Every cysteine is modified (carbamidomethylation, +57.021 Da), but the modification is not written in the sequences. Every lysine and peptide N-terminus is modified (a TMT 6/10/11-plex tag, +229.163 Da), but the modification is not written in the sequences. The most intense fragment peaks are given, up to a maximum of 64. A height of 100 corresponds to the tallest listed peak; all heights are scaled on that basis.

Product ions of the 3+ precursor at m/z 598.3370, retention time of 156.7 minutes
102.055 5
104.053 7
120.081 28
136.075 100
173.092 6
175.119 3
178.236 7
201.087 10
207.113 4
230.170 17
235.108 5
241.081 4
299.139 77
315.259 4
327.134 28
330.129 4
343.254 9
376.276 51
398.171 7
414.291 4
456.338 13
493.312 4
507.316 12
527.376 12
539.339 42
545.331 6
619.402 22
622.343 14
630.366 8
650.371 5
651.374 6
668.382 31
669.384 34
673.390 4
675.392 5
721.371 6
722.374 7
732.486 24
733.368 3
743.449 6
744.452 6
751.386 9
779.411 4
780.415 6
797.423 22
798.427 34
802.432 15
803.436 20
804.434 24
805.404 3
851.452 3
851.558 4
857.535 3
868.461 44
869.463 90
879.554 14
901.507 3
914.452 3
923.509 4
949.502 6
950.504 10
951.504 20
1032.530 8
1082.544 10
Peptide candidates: {"ILYLFYEDMK": "high", "ILYIFYEDMK": "very low"}
Mods: only the fixed ones | Monoisotopic mass: 1791.9887 Da | Bonds covered: 9 of 9 | Neutral mass: 1791.989 Da
Labelled peaks, taking the likeliest candidate: y(1) +K (376.276), y(2) +M (507.316), y(3) +D (622.343), y(4) +E (751.386), y(5) +Y (914.452), b(1) +I (343.254), b(2) +L (456.338), b(3) +Y (619.402), b(4) +L (732.486), b(5) +F (879.554), a(1) (315.259), a(5) (851.558), imm E (102.055), imm M (104.053), imm F (120.081), imm Y (136.075), tag ion (230.170)

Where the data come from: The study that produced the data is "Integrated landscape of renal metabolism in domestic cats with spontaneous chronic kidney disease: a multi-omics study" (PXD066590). Species of origin: Felis catus. Sample conditions: material: kidney medulla. The digesting enzyme was trypsin. Spectra were acquired on Orbitrap Fusion Lumos.